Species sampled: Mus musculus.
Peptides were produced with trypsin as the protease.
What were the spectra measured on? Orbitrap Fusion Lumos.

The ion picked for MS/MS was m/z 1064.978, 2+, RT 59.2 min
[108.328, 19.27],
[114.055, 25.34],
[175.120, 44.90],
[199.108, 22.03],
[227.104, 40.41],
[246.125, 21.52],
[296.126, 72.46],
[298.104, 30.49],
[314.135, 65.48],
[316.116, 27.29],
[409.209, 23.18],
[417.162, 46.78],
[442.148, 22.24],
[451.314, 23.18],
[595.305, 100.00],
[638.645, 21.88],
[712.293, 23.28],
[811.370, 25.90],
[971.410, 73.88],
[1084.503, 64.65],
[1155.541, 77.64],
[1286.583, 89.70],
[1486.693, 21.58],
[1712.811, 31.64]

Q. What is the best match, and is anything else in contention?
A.
* (ac)-ASDTPESLMALC(cam)TDFC(cam)LR | 99%

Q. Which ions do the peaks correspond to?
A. 595.305 y4, 1286.583 y10, 1155.541 y9, 971.410 y7, 296.126 int DTP-H2O, 314.135 int DTP, 1084.503 y8, 417.162 b4, 175.120 y1, 227.104 int PE, 1712.811 y14, 298.104 b3-H2O, 316.116 b3, 811.370 y6, 114.055 b1, 712.293 b7-H2O, 199.108 int TP, 1486.693 y12

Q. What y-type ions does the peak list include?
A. y1, y4, y6, y7, y8, y9, y10, y12 and y14.

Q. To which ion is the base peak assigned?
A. The annotation at m/z 595.305 is y4, which stands for the last 4 residues (FCLR), charge 1+.

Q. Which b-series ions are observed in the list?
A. b1, b3 and b4.